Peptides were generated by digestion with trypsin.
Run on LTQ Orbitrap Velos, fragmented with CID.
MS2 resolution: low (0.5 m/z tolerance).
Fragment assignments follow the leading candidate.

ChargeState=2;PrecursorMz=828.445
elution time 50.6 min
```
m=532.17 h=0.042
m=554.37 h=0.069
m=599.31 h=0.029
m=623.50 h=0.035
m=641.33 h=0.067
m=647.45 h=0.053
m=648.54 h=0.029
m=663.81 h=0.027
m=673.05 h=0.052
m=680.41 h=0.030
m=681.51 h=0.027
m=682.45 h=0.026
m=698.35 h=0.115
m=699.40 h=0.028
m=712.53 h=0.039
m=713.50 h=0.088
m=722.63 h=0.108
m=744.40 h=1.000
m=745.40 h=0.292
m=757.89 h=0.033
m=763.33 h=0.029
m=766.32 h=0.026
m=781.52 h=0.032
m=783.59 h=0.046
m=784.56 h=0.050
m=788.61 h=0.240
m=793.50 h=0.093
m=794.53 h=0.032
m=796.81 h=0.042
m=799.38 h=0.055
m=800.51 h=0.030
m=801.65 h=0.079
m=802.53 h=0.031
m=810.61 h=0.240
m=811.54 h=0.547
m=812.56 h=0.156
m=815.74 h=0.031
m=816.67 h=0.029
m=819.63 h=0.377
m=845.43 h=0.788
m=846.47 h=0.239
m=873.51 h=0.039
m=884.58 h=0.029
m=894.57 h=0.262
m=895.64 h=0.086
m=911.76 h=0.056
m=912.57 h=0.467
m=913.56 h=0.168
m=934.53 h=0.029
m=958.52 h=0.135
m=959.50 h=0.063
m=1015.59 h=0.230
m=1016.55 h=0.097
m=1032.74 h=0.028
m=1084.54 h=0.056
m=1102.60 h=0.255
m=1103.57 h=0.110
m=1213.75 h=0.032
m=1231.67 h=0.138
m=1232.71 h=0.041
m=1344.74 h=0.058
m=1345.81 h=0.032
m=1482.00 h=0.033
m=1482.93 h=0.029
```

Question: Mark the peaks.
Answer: y4 (532.17) | y5 (647.45) | y6 (744.40) | y7 (845.43) | y8 (958.52) | y9 (1015.59) | y10 (1102.60) | y11 (1231.67) | y12 (1344.74) | y12++ (673.05) | y13++ (722.63) | b5 (554.37) | b6 (641.33) | b7 (698.35) | b8 (811.54) | b9 (912.57) | y10-H2O (1084.54) | y13-H2O++ (713.50) | b6-H2O (623.50) | b7-H2O (680.41) | b8-H2O (793.50) | b9-H2O (894.57) | a9 (884.58) | precursor-H2O++ (819.63) | y5 isotope (648.54) | b7 isotope (699.40) | y6 isotope (745.40) | b8-H2O isotope (794.53) | b8 isotope (812.56) | y7 isotope (846.47) | b9-H2O isotope (895.64) | b9 isotope (913.56) | y8 isotope (959.50) | y9 isotope (1016.55) | y10 isotope (1103.57) | y11 isotope (1232.71) | y12 isotope (1345.81)

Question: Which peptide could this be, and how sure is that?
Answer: IVVLESGLTPDEEVR
Confidence: 0.99

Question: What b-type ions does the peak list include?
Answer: b5, b6, b7, b8 and b9.

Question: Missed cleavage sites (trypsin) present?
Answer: Missed sites: 0.

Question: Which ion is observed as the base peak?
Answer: What appears at m/z 744.40 is y6, namely the last 6 residues (PDEEVR), charge 1+.

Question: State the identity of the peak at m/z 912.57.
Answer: It is b9 at m/z 912.57: the first 9 residues (IVVLESGLT), charge 1+.